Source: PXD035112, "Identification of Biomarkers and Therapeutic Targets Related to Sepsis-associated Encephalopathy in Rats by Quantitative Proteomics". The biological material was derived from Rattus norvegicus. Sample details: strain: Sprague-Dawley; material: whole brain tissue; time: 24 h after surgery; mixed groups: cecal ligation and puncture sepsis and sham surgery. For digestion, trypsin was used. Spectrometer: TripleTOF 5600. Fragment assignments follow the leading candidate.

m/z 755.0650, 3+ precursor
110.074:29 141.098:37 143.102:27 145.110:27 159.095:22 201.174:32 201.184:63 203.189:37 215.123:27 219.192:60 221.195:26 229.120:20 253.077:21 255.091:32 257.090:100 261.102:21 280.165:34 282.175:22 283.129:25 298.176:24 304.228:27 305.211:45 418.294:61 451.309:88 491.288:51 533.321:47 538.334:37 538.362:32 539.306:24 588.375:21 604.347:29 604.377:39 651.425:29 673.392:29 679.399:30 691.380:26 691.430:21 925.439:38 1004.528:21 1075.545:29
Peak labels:
- y1, 451.309
- y3, 651.425
- b1, 491.288
- b2, 604.377
- b6, 1004.528
- b7, 1075.545
- b3-H2O, 673.392
- tag ion, 305.211
Top hit: [iTRAQ8plex]-WLSPSEATEC[Carbamidomethyl]FLSK[iTRAQ8plex]
ID confidence: fairly high, 90%
Monoisotopic mass: 2262.1816 Da
Intensity explained: 23%
Bond coverage: 6 of 13
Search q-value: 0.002
Order taken from the database: S3-E6, T8-F11, L12-S13